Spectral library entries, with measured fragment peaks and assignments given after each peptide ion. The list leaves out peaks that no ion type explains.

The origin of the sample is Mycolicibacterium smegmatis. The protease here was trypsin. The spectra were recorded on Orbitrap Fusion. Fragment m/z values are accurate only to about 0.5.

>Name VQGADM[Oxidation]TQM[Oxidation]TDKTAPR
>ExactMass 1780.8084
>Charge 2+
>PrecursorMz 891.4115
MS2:
157.1 / 7 y_1-H2O;
175.2 / 25 y_1;
200.2 / 8 a_2;
211.1 / 32 b_2-NH3;
228.1 / 82 b_2;
255.2 / 19 y_2-NH3;
272.2 / 81 y_2;
285.2 / 71 b_3;
328.2 / 14 a_4;
343.2 / 57 y_3;
426.3 / 11 y_4-H2O;
427.3 / 12 y_4-NH3;
444.3 / 59 y_4;
445.2 / 9 y_4 13C;
471.2 / 18 b_5;
554.3 / 9 y_5-H2O;
555.3 / 10 y_5-NH3;
572.4 / 100 y_5;
573.3 / 16 y_5 13C;
687.4 / 23 y_6;
704.8 / 21 y_12-H2O^2;
714.0 / 63 y_12^2;
777.9 / 68 y_14^2;
788.5 / 34 y_7;
842.0 / 44 y_15^2;
935.5 / 29 y_8;
1063.6 / 19 y_9;
1064.6 / 7 y_9 13C;
1146.6 / 8 y_10-H2O;
1164.6 / 26 y_10;
1165.7 / 7 y_10 13C;
1294.6 / 6 y_11-NH3;
1311.7 / 6 y_11;
1426.8 / 8 y_12;
1427.7 / 8 y_12 13C
Match confidence: secure, 99%

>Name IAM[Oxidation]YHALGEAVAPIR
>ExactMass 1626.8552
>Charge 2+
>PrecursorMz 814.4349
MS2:
136.1 / 12 imm(Y);
175.1 / 32 y_1;
185.2 / 25 b_2;
332.3 / 40 b_3;
368.2 / 13 y_3-NH3;
385.3 / 23 y_3;
456.3 / 29 y_4;
495.2 / 19 b_4;
538.4 / 13 y_5-NH3;
567.6 / 66 y_11^2;
626.4 / 29 y_6;
632.4 / 22 b_5;
703.3 / 30 b_6;
722.4 / 23 y_13^2;
758.1 / 31 y_14^2;
805.7 / 45 precursor-H2O^2;
816.5 / 40 b_7;
873.6 / 12 b_8;
925.6 / 82 y_9;
926.6 / 52 y_9 13C;
996.7 / 100 y_10;
997.6 / 40 y_10 13C;
1073.3 / 77 b_10;
1074.2 / 18 b_10 13C;
1133.7 / 44 y_11;
1134.7 / 33 y_11 13C;
1172.6 / 13 b_11;
1243.9 / 10 b_12;
1296.8 / 20 y_12
Match confidence: secure, 99%

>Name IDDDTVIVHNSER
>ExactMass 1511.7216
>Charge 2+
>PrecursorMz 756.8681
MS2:
157.1 / 4 y_1-H2O;
175.1 / 18 y_1;
201.1 / 16 a_2;
229.1 / 13 b_2;
316.3 / 4 a_3;
344.1 / 12 b_3;
391.2 / 9 y_3;
427.8 / 17 y_7^2;
459.2 / 15 b_4;
477.3 / 9 y_8^2;
488.2 / 8 y_4-NH3;
505.2 / 24 y_4;
528.1 / 27 y_9^2;
542.2 / 20 b_5-H2O;
560.3 / 9 b_5;
625.4 / 10 y_5-NH3;
641.3 / 18 b_6-H2O;
642.3 / 88 y_5;
643.3 / 12 y_5 13C;
659.2 / 15 b_6;
700.4 / 12 y_12^2;
741.4 / 79 y_6;
742.3 / 24 y_6 13C;
837.5 / 5 y_7-NH3;
854.5 / 100 y_7;
855.4 / 21 y_7 13C;
953.5 / 35 y_8;
954.4 / 12 y_8 13C;
1008.5 / 2 b_9;
1054.6 / 16 y_9;
1055.6 / 7 y_9 13C;
1169.6 / 9 y_10;
1170.7 / 4 y_10 13C;
1266.5 / 2 y_11-H2O;
1267.5 / 3 y_11-NH3;
1284.6 / 12 y_11;
1399.7 / 8 y_12;
1400.6 / 2 y_12 13C
Match confidence: secure, 99%